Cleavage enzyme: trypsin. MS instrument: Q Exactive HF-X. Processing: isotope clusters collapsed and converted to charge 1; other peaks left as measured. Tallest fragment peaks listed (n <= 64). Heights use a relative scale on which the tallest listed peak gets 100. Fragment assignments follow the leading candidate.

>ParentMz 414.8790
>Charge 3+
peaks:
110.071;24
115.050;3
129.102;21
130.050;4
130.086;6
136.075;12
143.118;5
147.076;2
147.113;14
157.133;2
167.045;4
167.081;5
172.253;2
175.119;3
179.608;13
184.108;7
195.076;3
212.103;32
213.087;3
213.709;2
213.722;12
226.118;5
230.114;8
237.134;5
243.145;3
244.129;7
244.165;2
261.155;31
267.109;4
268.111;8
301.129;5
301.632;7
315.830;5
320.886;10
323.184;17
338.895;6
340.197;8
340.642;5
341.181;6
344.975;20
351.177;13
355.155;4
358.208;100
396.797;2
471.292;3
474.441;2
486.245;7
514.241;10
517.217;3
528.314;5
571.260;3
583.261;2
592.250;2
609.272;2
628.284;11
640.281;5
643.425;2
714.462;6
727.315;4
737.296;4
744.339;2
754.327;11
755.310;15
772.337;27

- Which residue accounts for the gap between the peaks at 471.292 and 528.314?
  They sit 57.022 apart, and that matches glycine (G) (residue mass 57.021).

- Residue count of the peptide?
  12 residues.

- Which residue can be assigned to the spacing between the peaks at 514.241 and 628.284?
  Observed difference: 114.043. Matching residue: asparagine (N). Residue mass: 114.043.

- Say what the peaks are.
  358.208 (y3), 212.103 (internal-PN), 261.155 (y2), 772.337 (b8), 110.071 (H immonium), 129.102 (y1-18), 323.184 (a4), 755.310 (b8-17), 147.113 (y1), 179.608 (y3^2), 351.177 (b4), 136.075 (Y immonium), 754.327 (b8-18), 628.284 (b6), 514.241 (b5), 340.197 (y3-18), 486.245 (a5), 244.129 (y2-17), 184.108 (internal-PN-28), 341.181 (y3-17), 130.086 (y1-17), 528.314 (y5), 237.134 (internal-VH), 301.129 (internal-HY), 115.050 (b2), 243.145 (y2-18), 471.292 (y4), 744.339 (a8)

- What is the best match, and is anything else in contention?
  GGVHYNSGIPNK (99%)